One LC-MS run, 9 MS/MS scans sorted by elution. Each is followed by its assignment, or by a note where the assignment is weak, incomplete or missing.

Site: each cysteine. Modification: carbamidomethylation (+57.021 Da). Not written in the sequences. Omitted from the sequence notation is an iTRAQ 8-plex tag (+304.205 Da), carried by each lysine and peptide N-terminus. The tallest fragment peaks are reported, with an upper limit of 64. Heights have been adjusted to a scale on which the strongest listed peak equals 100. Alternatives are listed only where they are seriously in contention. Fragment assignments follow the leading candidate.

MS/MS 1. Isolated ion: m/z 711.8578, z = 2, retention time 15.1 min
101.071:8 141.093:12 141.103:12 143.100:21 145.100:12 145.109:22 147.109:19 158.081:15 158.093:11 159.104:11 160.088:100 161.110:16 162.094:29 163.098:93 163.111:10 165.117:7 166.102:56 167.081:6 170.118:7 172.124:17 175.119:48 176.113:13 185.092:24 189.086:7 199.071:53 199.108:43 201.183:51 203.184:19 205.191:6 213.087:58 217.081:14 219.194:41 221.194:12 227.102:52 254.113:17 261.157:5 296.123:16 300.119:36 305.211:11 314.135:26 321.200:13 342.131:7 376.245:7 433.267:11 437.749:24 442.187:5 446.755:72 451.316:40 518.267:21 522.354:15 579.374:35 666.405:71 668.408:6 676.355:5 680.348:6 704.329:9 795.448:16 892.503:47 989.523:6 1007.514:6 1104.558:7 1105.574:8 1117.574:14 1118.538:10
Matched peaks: imm(Q) 101.071, y(1)-NH3 158.093, y(1) 175.119, intact tag 305.211, b(1) 376.245, y(4) 518.267, y(6) 704.329
First choice: ADLDADSQQR
Probability correct: 50%
Not ruled out: -
Precursor neutral mass: 1421.701 Da

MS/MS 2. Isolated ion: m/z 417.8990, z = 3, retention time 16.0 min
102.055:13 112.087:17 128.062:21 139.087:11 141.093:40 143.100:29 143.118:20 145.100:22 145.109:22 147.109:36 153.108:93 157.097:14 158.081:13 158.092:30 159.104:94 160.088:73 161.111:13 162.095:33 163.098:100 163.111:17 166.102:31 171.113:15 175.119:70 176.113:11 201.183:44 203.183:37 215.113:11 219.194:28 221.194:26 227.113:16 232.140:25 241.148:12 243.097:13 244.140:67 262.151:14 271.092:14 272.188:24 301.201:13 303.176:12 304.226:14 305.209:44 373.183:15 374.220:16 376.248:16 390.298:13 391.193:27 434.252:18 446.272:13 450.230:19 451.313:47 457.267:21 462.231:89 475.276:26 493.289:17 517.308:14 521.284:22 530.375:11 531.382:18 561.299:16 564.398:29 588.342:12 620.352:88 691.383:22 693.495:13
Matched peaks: imm(E) 102.055, imm(R-NH3) 112.087, y(1)-NH3 158.092, y(1) 175.119, y(2)-H2O 244.140, y(2) 262.151, y(3)-H2O 373.183, a(1) 390.298, y(3) 391.193, y(4) 462.231, y(5) 561.299, b(3) 620.352
First choice: LSDAVAESR
Probability correct: 95%
Not ruled out: -
Molecular formula: C45[13C]7H90N15[15N]O19
Precursor neutral mass: 1250.675 Da

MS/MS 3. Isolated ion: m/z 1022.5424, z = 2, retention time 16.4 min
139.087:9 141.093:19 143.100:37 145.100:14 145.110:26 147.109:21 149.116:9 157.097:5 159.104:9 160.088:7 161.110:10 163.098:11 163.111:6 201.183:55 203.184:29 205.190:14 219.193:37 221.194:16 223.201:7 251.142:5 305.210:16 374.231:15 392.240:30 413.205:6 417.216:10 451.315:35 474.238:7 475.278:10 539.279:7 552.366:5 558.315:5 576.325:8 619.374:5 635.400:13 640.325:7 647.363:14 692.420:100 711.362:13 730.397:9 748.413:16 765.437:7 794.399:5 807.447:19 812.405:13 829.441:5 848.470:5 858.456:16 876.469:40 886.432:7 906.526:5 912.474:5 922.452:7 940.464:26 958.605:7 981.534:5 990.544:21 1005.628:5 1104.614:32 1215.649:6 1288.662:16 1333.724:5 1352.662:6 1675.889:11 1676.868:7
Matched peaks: no ion series assigned
First choice: unassigned
Precursor neutral mass: 2043.070 Da

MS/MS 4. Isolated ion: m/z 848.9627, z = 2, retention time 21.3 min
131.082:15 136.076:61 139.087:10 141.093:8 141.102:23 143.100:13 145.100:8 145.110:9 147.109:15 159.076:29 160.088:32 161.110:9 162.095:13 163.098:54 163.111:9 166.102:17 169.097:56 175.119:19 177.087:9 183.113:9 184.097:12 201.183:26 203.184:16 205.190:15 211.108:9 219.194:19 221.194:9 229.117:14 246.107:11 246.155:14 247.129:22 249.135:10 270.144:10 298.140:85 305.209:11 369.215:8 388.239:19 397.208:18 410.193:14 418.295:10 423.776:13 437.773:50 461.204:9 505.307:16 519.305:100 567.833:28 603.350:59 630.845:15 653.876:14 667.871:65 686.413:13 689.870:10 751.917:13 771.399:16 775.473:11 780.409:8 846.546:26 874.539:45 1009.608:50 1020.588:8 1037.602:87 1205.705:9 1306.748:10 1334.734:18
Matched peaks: imm(Y) 136.076, y(2)-H2O 159.076, y(2) 177.087, y(3)-H2O 246.107, int PAE 298.140, int PAEV 397.208, int YPAE 461.204, b(6)^2+ 519.305, b(7)^2+ 567.833, b(8)^2+ 603.350, b(9)^2+ 667.871, b(11)-H2O^2+ 751.917, b(4) 775.473, a(5) 846.546, b(5) 874.539, a(6) 1009.608, b(6) 1037.602, a(9) 1306.748, b(9) 1334.734
First choice: RQVSVYPAEVSAS
Probability correct: 90%
Not ruled out: -
Molecular formula: C67[13C]7H121N20[15N]O24
Precursor neutral mass: 1695.911 Da

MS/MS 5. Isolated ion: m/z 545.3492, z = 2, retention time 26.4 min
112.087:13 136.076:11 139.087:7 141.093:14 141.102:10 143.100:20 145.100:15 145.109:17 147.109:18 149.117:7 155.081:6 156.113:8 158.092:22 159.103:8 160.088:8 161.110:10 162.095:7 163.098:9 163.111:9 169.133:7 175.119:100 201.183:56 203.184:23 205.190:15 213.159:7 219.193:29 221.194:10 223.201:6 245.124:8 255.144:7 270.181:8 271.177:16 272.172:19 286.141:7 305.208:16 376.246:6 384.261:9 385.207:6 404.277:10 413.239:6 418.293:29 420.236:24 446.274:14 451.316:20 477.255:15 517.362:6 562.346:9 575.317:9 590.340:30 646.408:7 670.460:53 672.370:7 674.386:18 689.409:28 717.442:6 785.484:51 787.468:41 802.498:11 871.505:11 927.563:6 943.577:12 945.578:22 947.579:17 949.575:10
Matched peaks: imm(R-NH3) 112.087, y(1)-NH3 158.092, y(1) 175.119, int GIV 270.181, y(2)-NH3 271.177, intact tag 305.208, y(3)-NH3 384.261, b(1) 420.236, b(2) 477.255, a(3) 562.346, b(3) 590.340, y(6) 670.460, b(4) 689.409, b(5) 802.498
First choice: DGIVLLR
Probability correct: 75%
Not ruled out: -
Precursor neutral mass: 1088.684 Da

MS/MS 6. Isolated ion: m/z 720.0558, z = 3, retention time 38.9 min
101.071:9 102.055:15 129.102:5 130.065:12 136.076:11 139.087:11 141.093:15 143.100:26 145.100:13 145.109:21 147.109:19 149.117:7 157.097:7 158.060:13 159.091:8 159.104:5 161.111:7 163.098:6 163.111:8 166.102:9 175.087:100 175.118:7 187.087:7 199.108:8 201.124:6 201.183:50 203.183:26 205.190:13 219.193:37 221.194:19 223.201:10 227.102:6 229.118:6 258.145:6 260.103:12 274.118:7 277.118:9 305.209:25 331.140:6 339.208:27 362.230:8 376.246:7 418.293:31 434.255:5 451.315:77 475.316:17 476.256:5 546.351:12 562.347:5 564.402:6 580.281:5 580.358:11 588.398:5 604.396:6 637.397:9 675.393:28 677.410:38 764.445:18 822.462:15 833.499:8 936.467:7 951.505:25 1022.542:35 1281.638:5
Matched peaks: imm(E) 102.055, imm(W) 159.091, intact tag 305.209, y(3)^2+ 339.208, y(1) 451.315, b(3) 562.347, y(2) 580.358, y(3) 677.410, y(4) 764.445, b(9) 1281.638
First choice: VSAEFEAWGLSPEK
Probability correct: 70%
Not ruled out: -
Precursor neutral mass: 2157.146 Da

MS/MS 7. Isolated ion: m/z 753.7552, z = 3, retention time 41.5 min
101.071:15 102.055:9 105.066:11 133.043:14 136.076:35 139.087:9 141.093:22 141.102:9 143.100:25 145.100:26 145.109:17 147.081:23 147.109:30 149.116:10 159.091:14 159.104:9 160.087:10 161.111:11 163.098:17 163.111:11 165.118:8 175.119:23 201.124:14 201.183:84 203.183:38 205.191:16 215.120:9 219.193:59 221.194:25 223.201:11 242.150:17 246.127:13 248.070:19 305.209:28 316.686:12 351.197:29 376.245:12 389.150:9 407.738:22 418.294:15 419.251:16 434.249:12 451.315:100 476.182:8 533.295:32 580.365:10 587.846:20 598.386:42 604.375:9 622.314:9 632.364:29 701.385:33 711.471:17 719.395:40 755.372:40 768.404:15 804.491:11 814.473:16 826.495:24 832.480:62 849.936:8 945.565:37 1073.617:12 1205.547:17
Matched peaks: no ion series assigned
First choice: none found
Precursor neutral mass: 2258.244 Da

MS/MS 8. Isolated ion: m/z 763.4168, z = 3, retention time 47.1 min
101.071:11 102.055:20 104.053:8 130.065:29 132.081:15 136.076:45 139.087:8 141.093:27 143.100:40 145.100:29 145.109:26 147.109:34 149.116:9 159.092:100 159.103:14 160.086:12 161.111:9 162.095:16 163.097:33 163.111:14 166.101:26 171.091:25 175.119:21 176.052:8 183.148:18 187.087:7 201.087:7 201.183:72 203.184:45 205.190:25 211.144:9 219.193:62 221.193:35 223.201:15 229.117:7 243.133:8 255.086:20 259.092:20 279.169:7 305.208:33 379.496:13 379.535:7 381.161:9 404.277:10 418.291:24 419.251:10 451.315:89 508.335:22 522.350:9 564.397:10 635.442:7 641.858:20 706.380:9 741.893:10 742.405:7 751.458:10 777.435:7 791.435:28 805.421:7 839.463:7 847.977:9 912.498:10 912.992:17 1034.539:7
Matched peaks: imm(E) 102.055, imm(W) 159.092, y(2) 279.169, b(1) 419.251, b(6)^2+ 641.858, b(7)^2+ 706.380, b(8)^2+ 741.893, y(10)^2+ 777.435, b(9)^2+ 791.435, b(10)-NH3^2+ 839.463, b(10)^2+ 847.977, b(11)^2+ 912.498, b(11)^2+ M+1 912.992
First choice: NTNTKDEAVLEWLF
Probability correct: 90%
Not ruled out: -
Molecular formula: C90[13C]14H162N24[15N]2O31
Precursor neutral mass: 2287.229 Da

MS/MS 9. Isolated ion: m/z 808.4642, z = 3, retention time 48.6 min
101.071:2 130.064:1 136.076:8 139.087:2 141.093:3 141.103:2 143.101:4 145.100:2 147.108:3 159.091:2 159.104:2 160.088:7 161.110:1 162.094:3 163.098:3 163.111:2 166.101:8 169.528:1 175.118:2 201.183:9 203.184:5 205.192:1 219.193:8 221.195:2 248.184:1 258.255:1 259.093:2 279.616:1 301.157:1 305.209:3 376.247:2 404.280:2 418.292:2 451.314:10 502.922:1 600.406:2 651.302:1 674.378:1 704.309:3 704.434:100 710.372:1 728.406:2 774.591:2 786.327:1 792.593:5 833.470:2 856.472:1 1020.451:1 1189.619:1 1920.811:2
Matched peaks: no ion series assigned
First choice: no confident match
Precursor neutral mass: 2422.371 Da

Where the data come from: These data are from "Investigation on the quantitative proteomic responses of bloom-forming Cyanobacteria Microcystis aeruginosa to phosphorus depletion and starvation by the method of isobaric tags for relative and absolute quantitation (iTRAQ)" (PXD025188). Sample from Microcystis aeruginosa. The study asks how phosphorus limitation changes the proteome of the bloom-forming cyanobacterium Microcystis aeruginosa FACHB-905 and its microcystin production. Cultures were grown for 7 days at 5.4, 0.054 or 0 mg/L phosphorus, and biological replicates were combined in one 8-plex iTRAQ experiment. The runs are the 15 SCX fractions of that single labelled mixture. Experimental condition: strain: FACHB-905; material: cells; medium: BG-11 with varied phosphorus; time: 7 days; mixed conditions: phosphorus 5.4 mg/L (2 replicates), 0.054 mg/L (3 replicates), 0 mg/L (3 replicates); fraction: SCX fraction 5. The digestion used trypsin. Acquisition details: instrument Q Exactive HF, fragmentation HCD.